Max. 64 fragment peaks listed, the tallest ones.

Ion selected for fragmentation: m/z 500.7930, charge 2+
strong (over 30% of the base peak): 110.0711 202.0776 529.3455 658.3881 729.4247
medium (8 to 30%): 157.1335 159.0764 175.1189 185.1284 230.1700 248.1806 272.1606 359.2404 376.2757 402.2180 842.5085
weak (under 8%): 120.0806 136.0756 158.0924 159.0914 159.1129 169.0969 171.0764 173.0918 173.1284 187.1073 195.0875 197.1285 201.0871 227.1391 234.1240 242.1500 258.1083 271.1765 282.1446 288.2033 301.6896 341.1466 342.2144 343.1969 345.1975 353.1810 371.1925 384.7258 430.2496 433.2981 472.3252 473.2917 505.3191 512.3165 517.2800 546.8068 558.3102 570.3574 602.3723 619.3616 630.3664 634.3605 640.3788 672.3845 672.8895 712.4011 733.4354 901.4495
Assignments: 175.1189 (y1), 288.2033 (y2), 359.2404 (y3), 472.3252 (y4), 529.3455 (y5), 658.3881 (y6), 729.4247 (y7), 842.5085 (y8), 159.0764 (b2), 272.1606 (b3), 343.1969 (b4), 158.0924 (y1-NH3), 271.1765 (y2-NH3), 342.2144 (y3-NH3), 512.3165 (y5-NH3), 640.3788 (y6-H2O), 712.4011 (y7-NH3), 157.1335 (internal AI-CO), 173.0918 (internal AE-CO), 185.1284 (internal AI), 201.0871 (internal AE), 242.1500 (internal GLA), 258.1083 (internal AEG), 371.1925 (internal IAEG)
Best candidate: SAIAEGLALR (prob. 99%)
Modified residues: none; Chemical formula: C43H77N13O14; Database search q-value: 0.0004; Observed mass: 999.571 Da; Order taken from the database: S1-A2

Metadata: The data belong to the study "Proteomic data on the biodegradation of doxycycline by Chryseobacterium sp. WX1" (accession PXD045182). Material from Chryseobacterium sp. P567 was analysed. Sample details: strain: WX1; material: cells; time: 24 h; medium: doxycycline degradation medium. Proteins were subjected to digestion with trypsin. Fragmentation was carried out by HCD, with Orbitrap Exploris 480 as the instrument.